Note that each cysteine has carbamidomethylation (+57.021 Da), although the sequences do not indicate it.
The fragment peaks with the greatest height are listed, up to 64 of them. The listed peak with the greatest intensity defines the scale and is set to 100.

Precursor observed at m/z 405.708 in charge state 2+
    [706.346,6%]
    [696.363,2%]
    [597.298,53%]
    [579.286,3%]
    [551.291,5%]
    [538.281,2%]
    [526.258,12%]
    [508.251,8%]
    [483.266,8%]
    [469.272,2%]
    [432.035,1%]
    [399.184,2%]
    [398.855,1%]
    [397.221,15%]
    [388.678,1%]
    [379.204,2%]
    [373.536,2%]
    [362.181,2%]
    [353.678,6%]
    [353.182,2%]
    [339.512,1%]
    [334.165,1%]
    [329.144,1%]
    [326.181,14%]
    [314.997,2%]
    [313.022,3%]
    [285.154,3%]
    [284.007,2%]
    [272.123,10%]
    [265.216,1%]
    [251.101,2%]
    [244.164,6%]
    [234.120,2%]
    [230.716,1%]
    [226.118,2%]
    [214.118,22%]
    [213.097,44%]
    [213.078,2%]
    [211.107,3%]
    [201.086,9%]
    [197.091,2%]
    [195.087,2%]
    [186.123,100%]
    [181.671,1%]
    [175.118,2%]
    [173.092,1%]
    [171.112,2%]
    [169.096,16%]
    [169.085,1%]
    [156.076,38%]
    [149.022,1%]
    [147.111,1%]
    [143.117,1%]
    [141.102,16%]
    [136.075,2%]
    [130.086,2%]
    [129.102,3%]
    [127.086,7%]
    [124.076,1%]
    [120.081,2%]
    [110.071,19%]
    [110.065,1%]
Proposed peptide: NVAEALGH, near certain, 99%
PTMs: none | Chemical formula: C34H55N11O12 | Calculated mass: 809.4032 Da | Share of listed intensity explained: 74% | Protein match: Interferon regulatory factor 2-binding protein 1 (IRF2BP1, Q8IU81) | Protein's organism: Homo sapiens | Observed mass: 809.401 Da
Ions assigned: Imm-H = 110.071 | internal VA-CO = 143.117 | y1 = 156.076 | internal VA = 171.112 | internal AE-CO = 173.092 | a2 = 186.123 | y2-H2O = 195.087 | b2-NH3 = 197.091 | internal AE = 201.086 | y2 = 213.097 | b2 = 214.118 | internal AEA = 272.123 | b3 = 285.154 | y3 = 326.181 | y4-H2O = 379.204 | y4 = 397.221 | y5-H2O = 508.251 | y5 = 526.258 | y6-H2O = 579.286 | y6 = 597.298 | y7 = 696.363

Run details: Sample: Homo sapiens. Fragmentation was carried out by HCD.